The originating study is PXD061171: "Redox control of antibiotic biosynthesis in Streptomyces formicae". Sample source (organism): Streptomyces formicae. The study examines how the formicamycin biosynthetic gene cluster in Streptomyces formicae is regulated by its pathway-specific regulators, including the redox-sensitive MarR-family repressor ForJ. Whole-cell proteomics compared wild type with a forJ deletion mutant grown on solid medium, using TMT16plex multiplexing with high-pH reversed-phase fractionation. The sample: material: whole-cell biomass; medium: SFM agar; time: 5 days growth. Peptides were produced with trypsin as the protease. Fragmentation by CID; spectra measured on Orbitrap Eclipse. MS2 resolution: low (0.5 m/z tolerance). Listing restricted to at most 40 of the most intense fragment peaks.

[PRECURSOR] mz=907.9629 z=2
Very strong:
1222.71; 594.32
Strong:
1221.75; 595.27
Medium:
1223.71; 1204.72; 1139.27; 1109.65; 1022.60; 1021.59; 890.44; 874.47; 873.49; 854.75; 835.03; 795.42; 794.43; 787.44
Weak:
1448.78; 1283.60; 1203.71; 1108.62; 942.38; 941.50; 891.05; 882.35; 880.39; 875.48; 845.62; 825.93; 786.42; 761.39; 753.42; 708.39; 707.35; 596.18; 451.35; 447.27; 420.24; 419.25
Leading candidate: [TMTpro]-EGVGNLFSLPEGYE 0.80
Fragment assignments:
ion	m/z
y5+	594.32
y6+	707.35
y7+	794.43
y8+	941.50
b5+	761.39
b7+	1021.59
b8+	1108.62
b9+	1221.75
b9-H2O+	1203.71
b9-NH3+	1204.72